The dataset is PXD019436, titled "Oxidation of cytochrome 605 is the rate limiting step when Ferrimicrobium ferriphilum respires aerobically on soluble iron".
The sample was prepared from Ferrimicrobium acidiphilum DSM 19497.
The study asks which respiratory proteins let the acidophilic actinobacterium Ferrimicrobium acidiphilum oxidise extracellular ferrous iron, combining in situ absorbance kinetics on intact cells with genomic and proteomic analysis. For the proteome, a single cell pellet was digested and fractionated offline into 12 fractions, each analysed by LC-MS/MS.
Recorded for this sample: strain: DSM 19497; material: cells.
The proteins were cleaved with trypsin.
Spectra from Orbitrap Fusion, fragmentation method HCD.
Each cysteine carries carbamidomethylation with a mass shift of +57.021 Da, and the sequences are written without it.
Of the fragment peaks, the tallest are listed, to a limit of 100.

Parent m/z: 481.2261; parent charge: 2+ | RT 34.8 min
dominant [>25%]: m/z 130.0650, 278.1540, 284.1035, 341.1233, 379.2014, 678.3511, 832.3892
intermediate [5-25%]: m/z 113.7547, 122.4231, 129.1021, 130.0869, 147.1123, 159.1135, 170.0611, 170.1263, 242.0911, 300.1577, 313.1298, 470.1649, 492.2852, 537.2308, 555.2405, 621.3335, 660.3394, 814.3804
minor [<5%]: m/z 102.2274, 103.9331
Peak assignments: 147.1123 y1 | 278.1540 y2 | 379.2014 y3 | 492.2852 y4 | 621.3335 y5 | 678.3511 y6 | 284.1035 b2 | 341.1233 b3 | 470.1649 b4 | 129.1021 y1-H2O | 130.0869 y1-NH3 | 660.3394 y6-H2O | 313.1298 a3 | 300.1577 internal GEL
Peptide candidates:
- WN[Ammonia-loss]GELTMK: 0.75
- something else: 0.25